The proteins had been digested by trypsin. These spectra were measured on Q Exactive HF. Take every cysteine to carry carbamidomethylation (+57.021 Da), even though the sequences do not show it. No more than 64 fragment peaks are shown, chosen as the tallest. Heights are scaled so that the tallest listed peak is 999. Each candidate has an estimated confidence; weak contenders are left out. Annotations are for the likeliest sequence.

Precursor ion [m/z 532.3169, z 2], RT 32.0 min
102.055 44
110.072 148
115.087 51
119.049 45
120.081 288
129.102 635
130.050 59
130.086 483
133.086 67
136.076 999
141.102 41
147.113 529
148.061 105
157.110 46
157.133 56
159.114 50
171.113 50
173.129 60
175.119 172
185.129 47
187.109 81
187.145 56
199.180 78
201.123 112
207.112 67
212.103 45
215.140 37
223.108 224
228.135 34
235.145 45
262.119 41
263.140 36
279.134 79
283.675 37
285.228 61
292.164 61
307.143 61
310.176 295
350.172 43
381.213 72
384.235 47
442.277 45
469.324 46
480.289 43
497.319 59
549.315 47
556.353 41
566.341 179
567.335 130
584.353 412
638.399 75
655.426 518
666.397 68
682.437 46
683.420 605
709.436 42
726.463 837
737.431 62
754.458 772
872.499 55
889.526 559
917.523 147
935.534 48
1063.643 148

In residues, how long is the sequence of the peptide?
The peptide has 9 residues.

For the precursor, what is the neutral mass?
Computed: 1062.619 Da. Method: (m/z − 1.00728) × 2.

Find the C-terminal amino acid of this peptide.
Lysine (K).

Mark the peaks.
[(147.113, "y1"), (310.176, "y2"), (381.213, "y3"), (384.235, "b3"), (497.319, "b4"), (584.353, "b5"), (683.420, "b6"), (754.458, "b7"), (917.523, "b8"), (129.102, "y1-H2O"), (130.086, "y1-NH3"), (292.164, "y2-H2O"), (566.341, "b5-H2O"), (283.675, "b5-H2O(2+)"), (666.397, "b6-NH3"), (737.431, "b7-NH3"), (469.324, "a4"), (556.353, "a5"), (655.426, "a6"), (726.463, "a7"), (889.526, "a8"), (159.114, "internal SV-CO"), (171.113, "internal VA"), (173.129, "internal LS-CO"), (187.109, "internal SV"), (201.123, "internal LS"), (228.135, "internal NL"), (136.076, "imm Y")]

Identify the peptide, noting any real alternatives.
* RNLLSVAYK	0.99

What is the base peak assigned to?
For m/z 136.076, the assignment is imm Y: the immonium ion of tyrosine.